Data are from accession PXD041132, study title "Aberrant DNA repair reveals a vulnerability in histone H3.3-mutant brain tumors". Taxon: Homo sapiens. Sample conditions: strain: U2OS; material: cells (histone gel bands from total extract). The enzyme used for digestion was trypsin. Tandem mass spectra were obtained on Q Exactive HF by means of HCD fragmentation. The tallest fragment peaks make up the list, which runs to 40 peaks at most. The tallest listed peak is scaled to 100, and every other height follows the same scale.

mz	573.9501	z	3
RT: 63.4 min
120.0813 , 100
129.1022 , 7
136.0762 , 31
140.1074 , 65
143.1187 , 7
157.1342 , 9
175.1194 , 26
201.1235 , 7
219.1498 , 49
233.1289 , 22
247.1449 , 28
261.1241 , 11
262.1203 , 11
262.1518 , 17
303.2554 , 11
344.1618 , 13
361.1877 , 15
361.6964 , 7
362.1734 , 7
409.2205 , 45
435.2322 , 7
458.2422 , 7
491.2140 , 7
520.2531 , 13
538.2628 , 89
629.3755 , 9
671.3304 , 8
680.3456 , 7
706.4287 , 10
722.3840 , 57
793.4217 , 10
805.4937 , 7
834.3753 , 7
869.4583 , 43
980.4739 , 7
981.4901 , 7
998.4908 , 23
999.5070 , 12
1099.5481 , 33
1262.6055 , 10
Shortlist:
1) VFNPYTEFK(+56.03)EFSR (high)
Modified residues: propionylation on K9
Backbone bonds with an ion: 11 of 12
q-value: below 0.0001
Ion assignments:
mz,ion
120.0813,immonium F
136.0762,immonium Y
175.1194,y1
219.1498,a2
247.1449,b2
261.1241,y4-NH3++
262.1203,internal-FN
262.1518,y2
344.1618,b3-NH3
361.1877,b3
361.6964,y5++
362.1734,internal-PYT
409.2205,y3
435.2322,y6++
458.2422,b4
491.2140,internal-PYTE
520.2531,y4-H2O
538.2628,y4
671.3304,y10-H2O++
722.3840,y5
834.3753,b7-NH3
869.4583,y6
998.4908,y7
1099.5481,y8
1262.6055,y9